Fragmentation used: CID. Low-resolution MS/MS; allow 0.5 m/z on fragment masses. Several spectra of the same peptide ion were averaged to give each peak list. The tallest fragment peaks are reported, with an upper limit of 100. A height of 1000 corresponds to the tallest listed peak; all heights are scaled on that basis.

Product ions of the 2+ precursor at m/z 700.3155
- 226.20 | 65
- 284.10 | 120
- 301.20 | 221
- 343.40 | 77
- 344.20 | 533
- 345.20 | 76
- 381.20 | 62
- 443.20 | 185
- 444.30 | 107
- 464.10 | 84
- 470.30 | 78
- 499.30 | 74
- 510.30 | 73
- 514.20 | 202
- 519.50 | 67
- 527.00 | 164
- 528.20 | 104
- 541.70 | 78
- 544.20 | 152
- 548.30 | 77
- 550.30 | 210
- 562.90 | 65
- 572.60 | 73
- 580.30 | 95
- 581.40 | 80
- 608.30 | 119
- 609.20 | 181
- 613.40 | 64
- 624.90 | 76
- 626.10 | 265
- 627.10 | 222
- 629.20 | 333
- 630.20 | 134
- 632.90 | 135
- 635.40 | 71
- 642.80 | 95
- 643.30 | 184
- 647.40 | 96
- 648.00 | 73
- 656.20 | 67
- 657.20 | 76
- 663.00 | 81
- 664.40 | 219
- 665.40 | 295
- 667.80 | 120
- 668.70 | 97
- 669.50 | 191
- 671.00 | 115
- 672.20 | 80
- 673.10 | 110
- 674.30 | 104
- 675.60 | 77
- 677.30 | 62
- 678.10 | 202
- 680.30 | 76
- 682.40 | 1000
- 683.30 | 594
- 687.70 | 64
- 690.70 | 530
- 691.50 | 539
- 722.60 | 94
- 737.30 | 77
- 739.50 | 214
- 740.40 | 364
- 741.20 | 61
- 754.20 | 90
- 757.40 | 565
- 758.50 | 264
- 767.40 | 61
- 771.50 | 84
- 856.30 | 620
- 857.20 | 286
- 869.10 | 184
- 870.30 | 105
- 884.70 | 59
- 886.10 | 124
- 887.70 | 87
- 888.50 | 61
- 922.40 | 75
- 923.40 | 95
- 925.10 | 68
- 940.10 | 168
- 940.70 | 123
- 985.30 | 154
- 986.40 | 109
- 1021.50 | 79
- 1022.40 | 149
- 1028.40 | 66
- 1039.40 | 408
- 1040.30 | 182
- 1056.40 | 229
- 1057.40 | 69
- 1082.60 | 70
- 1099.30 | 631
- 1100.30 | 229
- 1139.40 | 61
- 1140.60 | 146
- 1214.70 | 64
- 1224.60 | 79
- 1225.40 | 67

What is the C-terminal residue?
Histidine, symbol H.

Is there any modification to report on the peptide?
No, none to report.

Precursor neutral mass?
1398.616 Da, i.e. (m/z − 1.00728) × 2.

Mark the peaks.
| m/z | ion |
|---|---|
| 344.20 | y3 +TSH |
| 443.20 | y4 +V |
| 514.20 | y5 +A |
| 629.20 | y6 +D |
| 757.40 | y7 +Q |
| 856.30 | y8 +V |
| 985.30 | y9 +E |
| 1099.30 | y10 +N |
| 550.30 | y10++ |
| 301.20 | b2 +WN |
| 544.20 | b4 +NE |
| 643.30 | b5 +V |
| 1056.40 | b9 |
| 284.10 | b2-NH3 |
| 527.00 | b4-NH3 |
| 626.10 | b5-NH3 |
| 754.20 | b6-NH3 |
| 1039.40 | b9-NH3 |
| 1139.40 | b10-H2O |
| 1028.40 | a9 |
| 691.50 | prec-H2O++ |
| 630.20 | y6 M+1 |
| 758.50 | y7 M+1 |
| 857.20 | y8 M+1 |
| 986.40 | y9 M+1 |
| 1040.30 | b9-NH3 M+1 |
| 1057.40 | b9 M+1 |
| 1100.30 | y10 M+1 |

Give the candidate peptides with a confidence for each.
WNNEVQDAVTSH - very high

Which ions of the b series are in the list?
b2, b4, b5 and b9.

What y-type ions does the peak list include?
y3, y4, y5, y6, y7, y8, y9 and y10.

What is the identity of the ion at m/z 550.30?
The peak at m/z 550.30 is the ion y10++, which here means the last 10 residues (NEVQDAVTSH), charge 2+.